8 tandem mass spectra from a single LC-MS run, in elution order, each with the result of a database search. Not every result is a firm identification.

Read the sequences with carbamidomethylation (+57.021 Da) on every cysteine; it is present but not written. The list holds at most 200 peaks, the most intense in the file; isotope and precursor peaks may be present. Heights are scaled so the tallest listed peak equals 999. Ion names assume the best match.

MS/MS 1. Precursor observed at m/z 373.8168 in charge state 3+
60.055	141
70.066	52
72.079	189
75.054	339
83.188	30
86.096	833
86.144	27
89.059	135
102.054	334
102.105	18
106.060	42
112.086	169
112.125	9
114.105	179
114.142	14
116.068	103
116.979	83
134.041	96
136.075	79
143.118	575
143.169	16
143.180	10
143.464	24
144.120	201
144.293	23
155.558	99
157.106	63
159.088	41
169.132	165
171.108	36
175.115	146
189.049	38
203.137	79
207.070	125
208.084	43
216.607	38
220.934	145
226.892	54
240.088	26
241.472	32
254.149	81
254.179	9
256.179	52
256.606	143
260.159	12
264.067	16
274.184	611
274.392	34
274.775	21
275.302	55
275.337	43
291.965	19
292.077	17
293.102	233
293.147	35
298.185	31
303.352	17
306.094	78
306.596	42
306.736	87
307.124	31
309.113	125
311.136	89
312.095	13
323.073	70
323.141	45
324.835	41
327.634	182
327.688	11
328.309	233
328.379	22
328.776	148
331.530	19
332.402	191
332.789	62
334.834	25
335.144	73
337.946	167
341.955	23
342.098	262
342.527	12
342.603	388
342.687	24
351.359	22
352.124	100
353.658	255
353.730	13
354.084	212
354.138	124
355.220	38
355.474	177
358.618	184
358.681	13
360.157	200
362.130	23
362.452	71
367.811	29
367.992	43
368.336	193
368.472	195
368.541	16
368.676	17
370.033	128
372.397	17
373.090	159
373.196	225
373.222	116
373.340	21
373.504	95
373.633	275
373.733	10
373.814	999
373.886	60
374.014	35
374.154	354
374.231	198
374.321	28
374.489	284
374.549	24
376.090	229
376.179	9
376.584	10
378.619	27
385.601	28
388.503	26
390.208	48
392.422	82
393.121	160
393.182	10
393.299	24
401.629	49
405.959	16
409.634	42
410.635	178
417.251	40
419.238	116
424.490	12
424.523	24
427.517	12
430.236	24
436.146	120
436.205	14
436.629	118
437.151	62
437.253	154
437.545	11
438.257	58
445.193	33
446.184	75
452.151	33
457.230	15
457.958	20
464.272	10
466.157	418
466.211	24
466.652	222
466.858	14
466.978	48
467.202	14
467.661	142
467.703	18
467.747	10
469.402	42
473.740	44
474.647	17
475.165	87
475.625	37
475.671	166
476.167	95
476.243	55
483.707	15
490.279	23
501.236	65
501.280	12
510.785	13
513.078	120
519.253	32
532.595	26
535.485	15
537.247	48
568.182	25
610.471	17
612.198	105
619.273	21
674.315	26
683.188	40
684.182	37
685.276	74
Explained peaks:
- 274.184: y2 +VR
- 437.253: y3 +Y
- 410.635: y6²⁺ +D[+37.9469]DD
- 475.165: y7²⁺ +E
- 683.188: b6
- 256.179: y2-H2O
- 419.238: y3-H2O
- 466.157: y7-H2O²⁺
- 466.652: y7-NH3²⁺
- 143.118: a2
- 367.811: prec-H2O³⁺
- 373.814: prec³⁺
- 513.078: int ED[+37.9469]DD
- 72.079: immonium V
- 86.096: immonium L/I
- 102.054: immonium E
- 112.086: immonium R-NH3
- 136.075: immonium Y
- 438.257: y3 13C
Interpretation: GIEDDDYVR, carrying a calcium ion in place of two protons (+37.947 Da) at an undetermined site
P(correct): 0.80
Alternatives: -

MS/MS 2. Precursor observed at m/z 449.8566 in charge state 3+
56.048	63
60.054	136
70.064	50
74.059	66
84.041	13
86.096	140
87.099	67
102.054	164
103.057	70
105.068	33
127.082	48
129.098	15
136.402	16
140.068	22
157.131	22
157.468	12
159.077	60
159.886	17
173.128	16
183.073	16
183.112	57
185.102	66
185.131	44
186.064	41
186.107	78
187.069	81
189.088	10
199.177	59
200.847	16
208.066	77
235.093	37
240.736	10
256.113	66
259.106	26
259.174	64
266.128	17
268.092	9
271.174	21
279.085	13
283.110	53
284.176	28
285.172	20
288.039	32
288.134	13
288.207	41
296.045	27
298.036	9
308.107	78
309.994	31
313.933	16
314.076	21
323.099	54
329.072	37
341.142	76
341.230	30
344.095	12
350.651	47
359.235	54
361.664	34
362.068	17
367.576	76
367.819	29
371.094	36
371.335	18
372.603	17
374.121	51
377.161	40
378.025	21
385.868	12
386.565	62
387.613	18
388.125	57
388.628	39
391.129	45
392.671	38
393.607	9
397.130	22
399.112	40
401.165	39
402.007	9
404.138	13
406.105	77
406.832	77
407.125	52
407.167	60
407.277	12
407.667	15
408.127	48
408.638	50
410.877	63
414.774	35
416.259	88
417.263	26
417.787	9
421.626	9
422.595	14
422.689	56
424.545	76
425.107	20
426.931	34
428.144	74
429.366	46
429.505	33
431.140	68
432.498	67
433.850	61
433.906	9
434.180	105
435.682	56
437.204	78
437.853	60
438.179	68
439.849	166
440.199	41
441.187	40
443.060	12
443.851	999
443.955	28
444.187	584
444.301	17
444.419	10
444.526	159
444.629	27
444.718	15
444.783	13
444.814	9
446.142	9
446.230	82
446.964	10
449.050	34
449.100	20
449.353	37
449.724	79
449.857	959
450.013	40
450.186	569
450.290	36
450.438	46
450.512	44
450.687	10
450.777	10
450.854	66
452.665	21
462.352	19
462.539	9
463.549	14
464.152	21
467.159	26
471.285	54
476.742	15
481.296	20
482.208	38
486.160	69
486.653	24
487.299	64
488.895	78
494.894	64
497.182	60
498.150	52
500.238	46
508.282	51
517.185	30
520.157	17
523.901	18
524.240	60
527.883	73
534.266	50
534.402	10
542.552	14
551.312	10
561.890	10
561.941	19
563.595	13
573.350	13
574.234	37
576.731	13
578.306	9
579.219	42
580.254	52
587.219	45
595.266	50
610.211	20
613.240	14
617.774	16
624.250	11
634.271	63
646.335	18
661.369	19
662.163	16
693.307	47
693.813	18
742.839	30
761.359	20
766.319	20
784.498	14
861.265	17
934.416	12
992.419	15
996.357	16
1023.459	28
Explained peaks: none made
Interpretation: unknown

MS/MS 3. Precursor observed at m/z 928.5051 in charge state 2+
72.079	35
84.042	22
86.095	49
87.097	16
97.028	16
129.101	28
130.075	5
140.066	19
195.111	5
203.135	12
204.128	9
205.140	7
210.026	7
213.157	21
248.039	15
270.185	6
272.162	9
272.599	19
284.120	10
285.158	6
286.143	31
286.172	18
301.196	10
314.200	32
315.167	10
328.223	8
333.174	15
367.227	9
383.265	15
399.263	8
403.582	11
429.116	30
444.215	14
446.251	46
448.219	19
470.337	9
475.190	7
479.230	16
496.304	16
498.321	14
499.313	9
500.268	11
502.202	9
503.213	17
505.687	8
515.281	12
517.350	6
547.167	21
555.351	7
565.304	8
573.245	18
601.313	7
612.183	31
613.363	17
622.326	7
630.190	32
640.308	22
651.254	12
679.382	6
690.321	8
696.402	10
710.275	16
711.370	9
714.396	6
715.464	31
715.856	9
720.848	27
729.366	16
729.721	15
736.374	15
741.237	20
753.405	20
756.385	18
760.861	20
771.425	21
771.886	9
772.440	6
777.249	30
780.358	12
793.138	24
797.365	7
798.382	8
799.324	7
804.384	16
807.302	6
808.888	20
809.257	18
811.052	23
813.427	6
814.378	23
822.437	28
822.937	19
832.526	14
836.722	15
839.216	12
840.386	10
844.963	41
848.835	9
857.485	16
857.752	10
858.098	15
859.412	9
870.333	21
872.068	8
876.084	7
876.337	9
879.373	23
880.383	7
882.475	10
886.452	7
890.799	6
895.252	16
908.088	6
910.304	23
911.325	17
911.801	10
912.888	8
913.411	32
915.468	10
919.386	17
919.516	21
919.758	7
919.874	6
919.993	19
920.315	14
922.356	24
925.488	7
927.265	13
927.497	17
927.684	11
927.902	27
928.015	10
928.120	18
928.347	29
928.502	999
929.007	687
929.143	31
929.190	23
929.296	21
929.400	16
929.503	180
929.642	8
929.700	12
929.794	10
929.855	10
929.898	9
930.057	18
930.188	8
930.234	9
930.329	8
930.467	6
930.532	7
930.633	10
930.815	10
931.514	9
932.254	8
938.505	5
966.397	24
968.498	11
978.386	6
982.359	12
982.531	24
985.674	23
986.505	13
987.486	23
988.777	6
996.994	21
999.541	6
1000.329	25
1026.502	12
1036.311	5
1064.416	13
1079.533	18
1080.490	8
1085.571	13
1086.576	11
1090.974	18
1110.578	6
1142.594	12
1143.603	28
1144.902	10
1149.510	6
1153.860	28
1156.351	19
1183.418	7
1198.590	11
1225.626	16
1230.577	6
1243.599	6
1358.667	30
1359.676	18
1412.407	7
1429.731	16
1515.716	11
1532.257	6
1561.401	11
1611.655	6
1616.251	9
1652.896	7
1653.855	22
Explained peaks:
- 333.174: y3 +EGK
- 446.251: y4 +L
- 729.366: y7 +PAD
- 857.485: y8 +K
- 986.505: y9 +E
- 1085.571: y10 +V
- 1142.594: y11 +G
- 622.326: y12²⁺ +T
- 1358.667: y13 +D
- 1429.731: y14 +A
- 771.886: y15²⁺ +L
- 822.437: y16²⁺ +T
- 213.157: b2 +IV
- 314.200: b3 +T
- 498.321: b5 +LA
- 613.363: b6 +D
- 714.396: b7 +T
- 771.425: b8 +G
- 999.541: b10 +VE
- 129.101: y1-H2O
- 315.167: y3-H2O
- 711.370: y7-H2O
- 968.498: y9-H2O
- 1225.626: y12-H2O
- 813.427: y16-H2O²⁺
- 753.405: b8-H2O
- 1110.578: b11-NH3
- 919.516: prec-H2O²⁺
- 919.993: prec-NH3²⁺
- 284.120: int PAD
- 286.172: int TLA
- 72.079: immonium V
- 86.095: immonium L/I
- 822.937: y16²⁺ 13C
- 1086.576: y10 13C
- 1359.676: y13 13C
Interpretation: IVTLADTGVEKPADLEGK
P(correct): 0.99
Alternatives: -
PTMs: none
Formula: C81H138N20O29
Calculated monoisotopic mass: 1854.9939 Da
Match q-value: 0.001
Source protein: C4-dicarboxylate ABC transporter substrate-binding protein (imp, I3R8S8)
Peptide ends: one end was not made by the enzyme
Residues whose order the peaks leave open: I1-V2, P12-D14, E16-K18

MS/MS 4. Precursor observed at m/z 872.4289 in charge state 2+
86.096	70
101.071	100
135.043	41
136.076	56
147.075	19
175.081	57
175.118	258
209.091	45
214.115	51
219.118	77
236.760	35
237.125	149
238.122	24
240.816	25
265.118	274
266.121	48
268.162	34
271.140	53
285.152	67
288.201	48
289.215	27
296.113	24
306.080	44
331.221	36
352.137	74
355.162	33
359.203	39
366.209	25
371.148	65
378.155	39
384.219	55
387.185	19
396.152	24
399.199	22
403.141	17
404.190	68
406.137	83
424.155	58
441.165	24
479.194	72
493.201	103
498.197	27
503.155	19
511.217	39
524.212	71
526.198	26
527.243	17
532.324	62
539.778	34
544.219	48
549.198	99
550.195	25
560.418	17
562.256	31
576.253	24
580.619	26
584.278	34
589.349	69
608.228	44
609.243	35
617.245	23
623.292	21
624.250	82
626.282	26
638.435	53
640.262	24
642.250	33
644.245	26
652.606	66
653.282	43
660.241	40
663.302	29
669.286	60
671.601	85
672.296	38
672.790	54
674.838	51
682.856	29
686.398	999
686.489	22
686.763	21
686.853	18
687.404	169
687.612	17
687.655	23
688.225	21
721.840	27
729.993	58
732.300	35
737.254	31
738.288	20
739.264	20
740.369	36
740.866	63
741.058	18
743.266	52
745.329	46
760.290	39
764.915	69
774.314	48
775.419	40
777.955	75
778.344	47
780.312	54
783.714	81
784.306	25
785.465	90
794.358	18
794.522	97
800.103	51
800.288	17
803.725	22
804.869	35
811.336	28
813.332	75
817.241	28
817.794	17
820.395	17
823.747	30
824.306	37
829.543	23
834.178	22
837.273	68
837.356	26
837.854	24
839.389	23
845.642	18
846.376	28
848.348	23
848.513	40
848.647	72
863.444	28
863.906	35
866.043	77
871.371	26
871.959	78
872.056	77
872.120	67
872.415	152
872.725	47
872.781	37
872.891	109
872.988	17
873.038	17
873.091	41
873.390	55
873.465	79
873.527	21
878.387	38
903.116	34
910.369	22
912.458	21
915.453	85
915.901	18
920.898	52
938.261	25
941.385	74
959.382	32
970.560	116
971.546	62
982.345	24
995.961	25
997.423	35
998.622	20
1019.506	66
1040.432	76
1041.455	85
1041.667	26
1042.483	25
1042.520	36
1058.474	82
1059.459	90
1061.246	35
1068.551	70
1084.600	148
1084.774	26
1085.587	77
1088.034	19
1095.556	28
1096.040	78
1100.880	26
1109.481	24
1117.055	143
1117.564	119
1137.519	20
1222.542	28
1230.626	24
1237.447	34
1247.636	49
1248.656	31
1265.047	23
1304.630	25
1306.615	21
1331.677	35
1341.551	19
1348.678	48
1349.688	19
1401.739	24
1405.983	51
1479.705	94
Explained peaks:
- 175.118: y1 +R
- 288.201: y2 +I
- 532.324: y4 +PF
- 589.349: y5 +G
- 686.398: y6 +P
- 785.465: y7 +V
- 970.560: y9 +GQ
- 1084.600: y10 +N
- 1247.636: y11 +Y
- 1348.678: y12 +T
- 740.369: y13²⁺ +M
- 265.118: b2 +TY
- 396.152: b3 +M
- 774.314: b6 +TYN
- 959.382: b8 +GQ
- 1058.474: b9 +V
- 1230.626: y11-NH3
- 1331.677: y12-NH3
- 378.155: b3-H2O
- 479.194: b4-H2O
- 642.250: b5-H2O
- 813.332: b7-H2O
- 941.385: b8-H2O
- 1040.432: b9-H2O
- 1041.455: b9-NH3
- 1137.519: b10-H2O
- 237.125: a2
- 863.906: prec-NH3²⁺
- 399.199: int NGQV
- 86.096: immonium L/I
- 101.071: immonium Q
- 136.076: immonium Y
- 266.121: b2 13C
- 740.866: y13²⁺ 13C
- 1349.688: y12 13C
Interpretation: TYMTYNGQVPGPFIR
P(correct): 0.99
Alternatives: -
PTMs: none
Formula: C80H118N20O22S
Calculated monoisotopic mass: 1742.8450 Da
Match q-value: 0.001
Source protein: Copper-containing nitrite reductase (aniA, I3R6L2)
Peptide ends: one end was not made by the enzyme
Residues whose order the peaks leave open: T1-Y2, G7-Q8, P12-F13

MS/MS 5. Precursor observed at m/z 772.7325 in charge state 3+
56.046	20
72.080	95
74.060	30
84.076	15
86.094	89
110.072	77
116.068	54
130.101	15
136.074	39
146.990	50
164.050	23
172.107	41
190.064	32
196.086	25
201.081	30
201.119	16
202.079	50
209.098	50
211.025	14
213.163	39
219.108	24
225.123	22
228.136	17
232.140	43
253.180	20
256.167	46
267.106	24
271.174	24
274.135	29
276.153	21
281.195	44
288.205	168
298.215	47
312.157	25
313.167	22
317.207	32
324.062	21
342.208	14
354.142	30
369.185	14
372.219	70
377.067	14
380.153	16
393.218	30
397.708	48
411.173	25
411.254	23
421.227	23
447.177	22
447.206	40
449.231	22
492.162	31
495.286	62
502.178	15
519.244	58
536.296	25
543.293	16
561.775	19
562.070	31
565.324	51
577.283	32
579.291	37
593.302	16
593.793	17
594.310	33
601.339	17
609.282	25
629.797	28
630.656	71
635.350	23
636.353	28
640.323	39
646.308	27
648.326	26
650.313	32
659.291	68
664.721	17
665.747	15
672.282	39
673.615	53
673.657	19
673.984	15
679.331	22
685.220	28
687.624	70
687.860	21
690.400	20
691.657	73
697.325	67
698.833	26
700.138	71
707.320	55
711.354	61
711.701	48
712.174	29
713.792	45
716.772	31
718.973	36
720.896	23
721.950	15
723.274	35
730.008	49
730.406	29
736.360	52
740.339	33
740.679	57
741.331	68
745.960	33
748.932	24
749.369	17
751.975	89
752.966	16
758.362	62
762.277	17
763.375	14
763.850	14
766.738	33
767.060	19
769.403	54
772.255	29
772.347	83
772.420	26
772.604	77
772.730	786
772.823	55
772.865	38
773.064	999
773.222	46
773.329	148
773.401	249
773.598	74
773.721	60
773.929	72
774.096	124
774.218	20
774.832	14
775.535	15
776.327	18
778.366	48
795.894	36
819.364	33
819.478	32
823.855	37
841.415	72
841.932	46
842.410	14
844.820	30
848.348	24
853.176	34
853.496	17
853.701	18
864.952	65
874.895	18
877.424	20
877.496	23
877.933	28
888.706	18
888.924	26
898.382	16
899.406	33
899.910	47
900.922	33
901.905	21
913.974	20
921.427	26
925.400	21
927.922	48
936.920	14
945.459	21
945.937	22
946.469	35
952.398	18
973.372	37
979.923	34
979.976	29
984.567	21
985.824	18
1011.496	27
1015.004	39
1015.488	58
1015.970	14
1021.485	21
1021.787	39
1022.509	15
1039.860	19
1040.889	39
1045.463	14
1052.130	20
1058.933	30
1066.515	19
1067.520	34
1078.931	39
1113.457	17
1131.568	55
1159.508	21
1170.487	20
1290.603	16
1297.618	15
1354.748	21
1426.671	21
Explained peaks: none made
Interpretation: no peptide assigned

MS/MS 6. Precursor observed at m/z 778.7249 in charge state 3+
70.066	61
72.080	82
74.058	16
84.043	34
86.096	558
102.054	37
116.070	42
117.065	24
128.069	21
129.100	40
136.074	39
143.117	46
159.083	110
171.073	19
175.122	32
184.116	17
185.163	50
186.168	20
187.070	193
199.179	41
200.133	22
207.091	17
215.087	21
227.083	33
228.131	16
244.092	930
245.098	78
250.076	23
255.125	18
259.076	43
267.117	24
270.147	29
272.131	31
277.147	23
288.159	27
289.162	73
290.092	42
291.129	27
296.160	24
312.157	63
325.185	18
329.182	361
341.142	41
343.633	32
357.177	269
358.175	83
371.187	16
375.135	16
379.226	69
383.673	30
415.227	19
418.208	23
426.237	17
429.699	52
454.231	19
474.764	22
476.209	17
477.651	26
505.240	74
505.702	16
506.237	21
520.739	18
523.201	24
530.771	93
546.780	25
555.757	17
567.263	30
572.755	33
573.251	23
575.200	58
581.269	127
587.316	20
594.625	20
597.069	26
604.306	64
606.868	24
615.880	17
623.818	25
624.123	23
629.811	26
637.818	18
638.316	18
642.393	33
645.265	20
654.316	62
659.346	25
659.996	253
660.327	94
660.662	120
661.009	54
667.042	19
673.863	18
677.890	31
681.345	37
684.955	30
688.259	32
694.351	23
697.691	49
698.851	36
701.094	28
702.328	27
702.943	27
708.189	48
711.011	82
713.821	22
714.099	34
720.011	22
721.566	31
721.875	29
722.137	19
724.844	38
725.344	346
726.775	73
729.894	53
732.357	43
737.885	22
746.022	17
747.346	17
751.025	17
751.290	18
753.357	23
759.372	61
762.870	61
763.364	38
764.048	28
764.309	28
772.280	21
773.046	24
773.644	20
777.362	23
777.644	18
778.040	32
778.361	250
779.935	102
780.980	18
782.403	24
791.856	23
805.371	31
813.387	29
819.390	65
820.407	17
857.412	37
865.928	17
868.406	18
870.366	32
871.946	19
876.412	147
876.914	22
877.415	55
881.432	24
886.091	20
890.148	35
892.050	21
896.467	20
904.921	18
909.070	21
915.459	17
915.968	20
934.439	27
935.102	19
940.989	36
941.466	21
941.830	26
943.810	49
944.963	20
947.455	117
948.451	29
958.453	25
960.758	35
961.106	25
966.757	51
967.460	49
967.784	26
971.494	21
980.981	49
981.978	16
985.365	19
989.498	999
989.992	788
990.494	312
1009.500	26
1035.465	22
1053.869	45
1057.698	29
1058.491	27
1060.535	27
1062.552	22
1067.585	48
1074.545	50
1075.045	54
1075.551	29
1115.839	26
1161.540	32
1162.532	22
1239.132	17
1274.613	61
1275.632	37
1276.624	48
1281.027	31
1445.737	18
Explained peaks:
- 175.122: y1 +R
- 289.162: y2 +N
- 505.240: y4 +TD
- 604.306: y5 +V
- 732.357: y6 +Q
- 819.390: y7 +S
- 876.412: y8 +G
- 947.455: y9 +A
- 1060.535: y10 +I
- 530.771: y10²⁺
- 587.316: y11²⁺ +I
- 989.498: y18²⁺
- 697.691: y19³⁺ +L
- 1074.545: y20²⁺ +G
- 187.070: b2 +DA
- 244.092: b3 +G
- 357.177: b4 +L
- 454.231: b5 +P
- 1161.540: b11
- 1274.613: b12 +I
- 272.131: y2-NH3
- 358.175: y6-NH3²⁺
- 429.699: y8-H2O²⁺
- 980.981: y18-NH3²⁺
- 329.182: a4
- 426.237: a5
- 773.046: prec-NH3³⁺
- 476.209: int LPE[+21.9819]N
- 70.066: immonium P
- 72.080: immonium V
- 74.058: immonium T
- 84.043: immonium E-H2O
- 86.096: immonium L/I
- 102.054: immonium E
- 245.098: b3 13C
- 877.415: y8 13C
- 948.451: y9 13C
- 989.992: y18²⁺ 13C
- 990.494: y18²⁺ 13C2
- 1075.045: y20²⁺ 13C
- 1075.551: y20²⁺ 13C2
Interpretation: DAGLPENITVEIIAGSQVTDNR, carrying a sodium ion in place of a proton (+21.982 Da) at an undetermined site
P(correct): 0.90
Alternatives: -
Source protein: Extracellular solute-binding protein (rbsB-2, I3R826)

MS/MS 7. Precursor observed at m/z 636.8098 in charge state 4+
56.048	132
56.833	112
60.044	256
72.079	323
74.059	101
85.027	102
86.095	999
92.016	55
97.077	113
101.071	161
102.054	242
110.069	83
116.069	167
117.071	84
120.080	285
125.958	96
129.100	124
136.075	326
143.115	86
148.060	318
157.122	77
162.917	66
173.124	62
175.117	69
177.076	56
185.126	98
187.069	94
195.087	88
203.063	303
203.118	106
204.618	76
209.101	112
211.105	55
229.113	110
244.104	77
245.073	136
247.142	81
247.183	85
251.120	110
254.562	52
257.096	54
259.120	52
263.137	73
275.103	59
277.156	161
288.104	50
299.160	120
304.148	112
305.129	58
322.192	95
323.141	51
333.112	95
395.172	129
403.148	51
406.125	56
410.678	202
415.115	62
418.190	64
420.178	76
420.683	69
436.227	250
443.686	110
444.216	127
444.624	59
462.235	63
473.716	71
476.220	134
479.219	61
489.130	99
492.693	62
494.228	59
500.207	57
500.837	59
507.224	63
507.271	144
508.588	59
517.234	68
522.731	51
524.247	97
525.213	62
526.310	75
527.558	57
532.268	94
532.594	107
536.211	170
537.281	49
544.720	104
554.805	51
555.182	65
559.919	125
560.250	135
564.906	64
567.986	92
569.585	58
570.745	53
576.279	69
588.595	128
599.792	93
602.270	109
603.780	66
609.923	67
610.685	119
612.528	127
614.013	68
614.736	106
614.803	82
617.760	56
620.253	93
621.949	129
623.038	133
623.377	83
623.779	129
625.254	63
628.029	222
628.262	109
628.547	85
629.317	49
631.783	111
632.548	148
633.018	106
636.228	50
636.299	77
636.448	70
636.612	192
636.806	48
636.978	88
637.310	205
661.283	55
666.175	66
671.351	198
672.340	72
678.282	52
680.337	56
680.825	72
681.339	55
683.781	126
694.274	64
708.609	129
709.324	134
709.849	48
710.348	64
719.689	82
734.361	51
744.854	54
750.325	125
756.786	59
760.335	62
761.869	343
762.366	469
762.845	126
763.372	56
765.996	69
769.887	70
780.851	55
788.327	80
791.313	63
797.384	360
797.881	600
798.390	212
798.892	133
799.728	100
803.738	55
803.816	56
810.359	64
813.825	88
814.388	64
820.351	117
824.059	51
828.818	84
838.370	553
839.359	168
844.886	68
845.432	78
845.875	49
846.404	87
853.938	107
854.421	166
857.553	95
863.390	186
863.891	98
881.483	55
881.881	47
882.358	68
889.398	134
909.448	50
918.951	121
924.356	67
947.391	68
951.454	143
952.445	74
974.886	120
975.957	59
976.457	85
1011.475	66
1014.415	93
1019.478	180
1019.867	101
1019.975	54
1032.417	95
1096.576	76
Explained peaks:
- 148.060: y1 +E
- 623.779: y11²⁺
- 680.337: y12²⁺ +I
- 761.869: y13²⁺ +Y
- 797.384: y14²⁺ +A
- 853.938: y15²⁺ +L
- 975.957: y17²⁺ +DE
- 1019.478: y18²⁺ +S
- 195.087: b2 +HG
- 323.141: b3 +Q
- 436.227: b4 +L
- 507.271: b5 +A
- 709.324: b7 +SD
- 838.370: b8 +E
- 951.454: b9 +L
- 799.728: b22³⁺
- 909.448: y16-H2O²⁺
- 177.076: b2-H2O
- 576.279: b6-H2O
- 820.351: b8-H2O
- 410.678: b8-H2O²⁺
- 744.854: b14-H2O²⁺
- 632.548: prec-NH3⁴⁺
- 636.806: prec⁴⁺
- 403.148: int ASDE
- 60.044: immonium S
- 72.079: immonium V
- 86.095: immonium L/I
- 101.071: immonium Q
- 102.054: immonium E
- 110.069: immonium H
- 136.075: immonium Y
- 762.366: y13²⁺ 13C
- 797.881: y14²⁺ 13C
- 798.390: y14²⁺ 13C2
- 798.892: y14²⁺ 13C3
- 976.457: y17²⁺ 13C
- 1019.975: y18²⁺ 13C
Interpretation: HGQLASDELAYIAHNVDVLAQLE and a calcium ion in place of two protons (+37.947 Da), position not fixed by the fragments
P(correct): 0.40
Alternatives: -

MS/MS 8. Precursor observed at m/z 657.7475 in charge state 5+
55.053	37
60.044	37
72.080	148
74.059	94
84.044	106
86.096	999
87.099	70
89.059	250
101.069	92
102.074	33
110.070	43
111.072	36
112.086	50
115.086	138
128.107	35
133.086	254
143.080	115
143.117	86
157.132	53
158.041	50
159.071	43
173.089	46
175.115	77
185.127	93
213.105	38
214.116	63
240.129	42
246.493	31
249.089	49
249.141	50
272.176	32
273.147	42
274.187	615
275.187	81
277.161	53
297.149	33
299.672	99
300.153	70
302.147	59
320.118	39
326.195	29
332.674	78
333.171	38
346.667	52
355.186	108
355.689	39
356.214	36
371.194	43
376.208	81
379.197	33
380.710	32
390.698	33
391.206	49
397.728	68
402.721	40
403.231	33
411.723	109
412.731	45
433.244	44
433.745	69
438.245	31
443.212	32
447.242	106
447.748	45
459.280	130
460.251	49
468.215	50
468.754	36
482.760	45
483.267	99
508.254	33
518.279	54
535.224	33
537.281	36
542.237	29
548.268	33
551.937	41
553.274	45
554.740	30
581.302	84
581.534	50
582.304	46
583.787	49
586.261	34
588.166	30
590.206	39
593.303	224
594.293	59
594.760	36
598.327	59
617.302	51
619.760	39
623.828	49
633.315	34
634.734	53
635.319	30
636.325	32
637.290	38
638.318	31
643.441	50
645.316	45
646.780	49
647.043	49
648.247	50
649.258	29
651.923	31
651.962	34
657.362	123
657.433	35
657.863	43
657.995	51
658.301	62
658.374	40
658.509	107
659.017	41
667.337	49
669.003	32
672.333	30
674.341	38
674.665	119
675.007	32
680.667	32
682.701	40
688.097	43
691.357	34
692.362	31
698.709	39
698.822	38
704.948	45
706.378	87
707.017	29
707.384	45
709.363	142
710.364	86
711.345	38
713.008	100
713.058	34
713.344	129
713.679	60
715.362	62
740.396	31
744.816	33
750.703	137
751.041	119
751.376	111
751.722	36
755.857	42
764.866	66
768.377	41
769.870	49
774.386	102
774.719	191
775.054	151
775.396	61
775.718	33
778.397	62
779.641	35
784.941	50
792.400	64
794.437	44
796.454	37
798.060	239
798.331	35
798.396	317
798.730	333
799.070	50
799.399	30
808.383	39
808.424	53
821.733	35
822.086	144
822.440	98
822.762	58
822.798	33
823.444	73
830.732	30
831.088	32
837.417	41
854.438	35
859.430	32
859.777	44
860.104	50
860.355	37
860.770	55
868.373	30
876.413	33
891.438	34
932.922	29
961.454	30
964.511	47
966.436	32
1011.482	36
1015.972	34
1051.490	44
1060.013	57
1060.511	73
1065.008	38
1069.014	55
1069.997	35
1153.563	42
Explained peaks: none made
Interpretation: no peptide assigned

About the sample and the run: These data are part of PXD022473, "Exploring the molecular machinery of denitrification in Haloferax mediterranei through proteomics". The material is from Haloferax mediterranei ATCC 33500. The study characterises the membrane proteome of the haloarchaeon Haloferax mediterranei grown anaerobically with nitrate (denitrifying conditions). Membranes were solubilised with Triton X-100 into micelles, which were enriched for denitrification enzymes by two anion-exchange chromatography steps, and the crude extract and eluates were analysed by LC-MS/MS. The sample: strain: R-4 (ATCC 33500); material: membrane fraction (detergent micelles); genotype: wild type; treatment: anaerobic with 50 mM nitrate (denitrifying); time: 6 days anaerobic incubation; medium: 20% salt water with 0.5% yeast extract; extract: Triton X-100 solubilised membrane proteins; method: reversed-phase peptide LC, positive ESI QTOF, Auto MS/MS. The protease here was trypsin. Fragmentation = CID.